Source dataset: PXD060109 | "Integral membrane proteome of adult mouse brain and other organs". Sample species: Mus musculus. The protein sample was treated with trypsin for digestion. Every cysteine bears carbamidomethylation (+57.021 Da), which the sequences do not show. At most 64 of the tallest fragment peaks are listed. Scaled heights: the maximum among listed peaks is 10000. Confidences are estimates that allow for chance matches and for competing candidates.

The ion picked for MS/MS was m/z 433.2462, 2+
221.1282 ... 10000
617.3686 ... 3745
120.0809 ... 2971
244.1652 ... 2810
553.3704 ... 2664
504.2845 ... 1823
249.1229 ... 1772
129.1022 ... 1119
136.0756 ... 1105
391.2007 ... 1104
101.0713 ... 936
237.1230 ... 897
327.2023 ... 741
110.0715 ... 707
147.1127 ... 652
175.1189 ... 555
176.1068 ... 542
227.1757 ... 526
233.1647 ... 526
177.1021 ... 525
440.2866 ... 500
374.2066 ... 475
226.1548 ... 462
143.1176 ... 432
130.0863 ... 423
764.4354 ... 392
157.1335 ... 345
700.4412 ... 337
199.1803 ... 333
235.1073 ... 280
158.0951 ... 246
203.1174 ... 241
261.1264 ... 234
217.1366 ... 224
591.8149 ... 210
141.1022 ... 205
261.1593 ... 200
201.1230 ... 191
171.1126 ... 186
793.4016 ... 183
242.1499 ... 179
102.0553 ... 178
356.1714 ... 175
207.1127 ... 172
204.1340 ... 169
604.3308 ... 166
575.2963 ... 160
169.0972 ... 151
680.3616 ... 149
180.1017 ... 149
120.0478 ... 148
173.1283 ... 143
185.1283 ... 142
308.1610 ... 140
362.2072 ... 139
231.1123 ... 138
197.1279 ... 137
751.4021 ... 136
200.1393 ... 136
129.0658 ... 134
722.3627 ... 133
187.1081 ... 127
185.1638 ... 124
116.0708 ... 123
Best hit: TFLLM[+15.9949]PK
Assignment confidence: 99%
PTMs: oxidation on M5; Formula: C41H68N8O10S; Precursor mass error: -0.1 ppm; Share of listed intensity explained: 75%; Backbone bonds with an ion: 6 of 6; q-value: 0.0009; Precursor neutral mass: 864.478 Da; Residues whose order the peaks leave open: none
Marked peaks:
221.1282 ... 10000 [a2]
617.3686 ... 3745 [y5]
120.0809 ... 2971 [imm F]
244.1652 ... 2810 [y2]
553.3704 ... 2664 [y5-CH4SO]
504.2845 ... 1823 [y4]
249.1229 ... 1772 [b2]
129.1022 ... 1119 [y1-H2O]
136.0756 ... 1105 [?]
391.2007 ... 1104 [y3]
101.0713 ... 936 [?]
237.1230 ... 897 [?]
327.2023 ... 741 [y3-CH4SO]
110.0715 ... 707 [?]
147.1127 ... 652 [y1]
175.1189 ... 555 [?]
176.1068 ... 542 [?]
227.1757 ... 526 [internal LL]
233.1647 ... 526 [internal FL-CO]
177.1021 ... 525 [?]
440.2866 ... 500 [y4-CH4SO]
374.2066 ... 475 [y6-NH3(2+)]
226.1548 ... 462 [y2-H2O]
143.1176 ... 432 [?]
130.0863 ... 423 [y1-NH3]
764.4354 ... 392 [y6]
157.1335 ... 345 [?]
700.4412 ... 337 [y6-CH4SO]
199.1803 ... 333 [internal LL-CO]
235.1073 ... 280 [?]
158.0951 ... 246 [?]
203.1174 ... 241 [?]
261.1264 ... 234 [internal LM[+15.9949]]
217.1366 ... 224 [?]
591.8149 ... 210 [?]
141.1022 ... 205 [?]
261.1593 ... 200 [internal FL]
201.1230 ... 191 [?]
171.1126 ... 186 [?]
793.4016 ... 183 [?]
242.1499 ... 179 [?]
102.0553 ... 178 [?]
356.1714 ... 175 [?]
207.1127 ... 172 [?]
204.1340 ... 169 [?]
604.3308 ... 166 [?]
575.2963 ... 160 [?]
169.0972 ... 151 [?]
680.3616 ... 149 [?]
180.1017 ... 149 [?]
120.0478 ... 148 [?]
173.1283 ... 143 [?]
185.1283 ... 142 [?]
308.1610 ... 140 [?]
362.2072 ... 139 [b3]
231.1123 ... 138 [b2-H2O]
197.1279 ... 137 [?]
751.4021 ... 136 [?]
200.1393 ... 136 [?]
129.0658 ... 134 [?]
722.3627 ... 133 [?]
187.1081 ... 127 [?]
185.1638 ... 124 [?]
116.0708 ... 123 [?]